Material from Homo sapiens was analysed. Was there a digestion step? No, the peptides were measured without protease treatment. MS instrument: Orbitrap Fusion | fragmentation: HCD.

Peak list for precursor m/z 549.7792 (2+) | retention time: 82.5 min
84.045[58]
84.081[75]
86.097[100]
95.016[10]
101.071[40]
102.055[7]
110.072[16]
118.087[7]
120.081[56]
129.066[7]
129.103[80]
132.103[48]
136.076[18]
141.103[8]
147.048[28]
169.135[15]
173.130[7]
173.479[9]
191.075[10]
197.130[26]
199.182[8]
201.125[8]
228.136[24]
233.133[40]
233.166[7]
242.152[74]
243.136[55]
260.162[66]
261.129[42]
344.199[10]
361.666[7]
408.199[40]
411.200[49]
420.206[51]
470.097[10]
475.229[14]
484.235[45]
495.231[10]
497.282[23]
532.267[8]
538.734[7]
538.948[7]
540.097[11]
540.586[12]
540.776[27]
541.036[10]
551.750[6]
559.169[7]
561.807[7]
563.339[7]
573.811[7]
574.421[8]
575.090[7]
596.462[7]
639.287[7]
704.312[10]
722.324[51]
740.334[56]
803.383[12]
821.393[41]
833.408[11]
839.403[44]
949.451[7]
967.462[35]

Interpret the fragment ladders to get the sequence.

A precursor at m/z 549.7792 with charge 2+ means a neutral mass of 1097.544 Da.

Reading from the N-terminal end, the b series starts at a proton (1.007):
b2 261.129: +260.122 = possibly L/I + M(+15.99), or P + Y
b3 408.199: +147.070 = F
b4 495.231: +87.032 = S
b6 639.287: +144.056 = possibly G + S
b7 740.334: +101.047 = T
b8 839.403: +99.069 = V
b9 967.462: +128.059 = Q
Final b -> MH+ less water: 113.08 = L/I

That gives <gap 260.122>FS<gap 144.056>TVQL; these steps do not settle the rest. L = Leu or Ile.

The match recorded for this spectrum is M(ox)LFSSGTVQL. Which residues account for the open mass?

M(ox)L weighs 260.119, for the gap of 260.122.
SG weighs 144.053, for the gap of 144.056.
The peptide's calculated mass is 1097.543 Da.

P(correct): 0.99
Identified fragments: 86.097: immonium L/I, 242.152: y2-H2O, 260.162: y2, 84.045: immonium Q-NH3, 120.081: immonium F, 740.334: b7, 243.136: y2-NH3, 722.324: b7-H2O, 132.103: y1, 839.403: b8, 261.129: b2, 821.393: b8-H2O, 408.199: b3, 101.071: immonium Q, 233.133: a2, 967.462: b9, 540.776: p-H2O²⁺, 197.130: b2-CH4SO, 228.136: internal VQ, 344.199: b3-CH4SO, 495.231: b4, 201.125: internal TV, 949.451: b9-H2O, 173.130: internal TV-CO, 639.287: b6